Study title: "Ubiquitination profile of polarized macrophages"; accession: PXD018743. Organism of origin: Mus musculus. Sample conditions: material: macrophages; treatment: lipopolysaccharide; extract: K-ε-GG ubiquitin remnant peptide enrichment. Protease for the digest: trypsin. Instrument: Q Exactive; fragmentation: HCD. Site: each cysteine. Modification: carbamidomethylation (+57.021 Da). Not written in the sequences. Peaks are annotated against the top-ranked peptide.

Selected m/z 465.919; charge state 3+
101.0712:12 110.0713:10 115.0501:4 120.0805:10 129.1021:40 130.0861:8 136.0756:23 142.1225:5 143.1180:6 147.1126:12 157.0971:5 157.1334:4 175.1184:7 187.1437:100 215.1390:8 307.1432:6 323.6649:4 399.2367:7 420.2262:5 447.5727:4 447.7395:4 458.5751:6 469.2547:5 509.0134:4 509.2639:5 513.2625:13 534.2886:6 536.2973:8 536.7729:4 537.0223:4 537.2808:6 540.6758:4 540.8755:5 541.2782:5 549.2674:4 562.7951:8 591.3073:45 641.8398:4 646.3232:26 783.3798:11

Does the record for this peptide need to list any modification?
Yes - a diglycine remnant of ubiquitin on K5.

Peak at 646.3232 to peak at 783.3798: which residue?
Peak-to-peak difference 137.0566; matches histidine (H), residue mass 137.0589.

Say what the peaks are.
* 147.11 = y1 +K
* 307.14 = y2 +C
* 420.23 = y3 +L
* 549.27 = y4 +E
* 646.32 = y5 +P
* 323.66 = y5²⁺
* 783.38 = y6 +H
* 513.26 = y7²⁺ +K[GG]
* 562.80 = y8²⁺ +V
* 591.31 = y9²⁺ +G
* 215.14 = b2 +TI
* 129.10 = y1-H2O
* 130.09 = y1-NH3
* 536.30 = b9-H2O²⁺
* 187.14 = a2
* 157.10 = int. GV
* 399.24 = int. GVK[GG]
* 110.07 = imm H

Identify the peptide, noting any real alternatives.
  TIGVK[GG]HPELCK	very strong

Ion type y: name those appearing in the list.
y1, y2, y3, y4, y5, y6, y7, y8 and y9.

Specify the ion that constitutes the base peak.
The ion at m/z 187.1437 is a2, corresponding to the first 2 residues (TI), charge 1+, minus CO.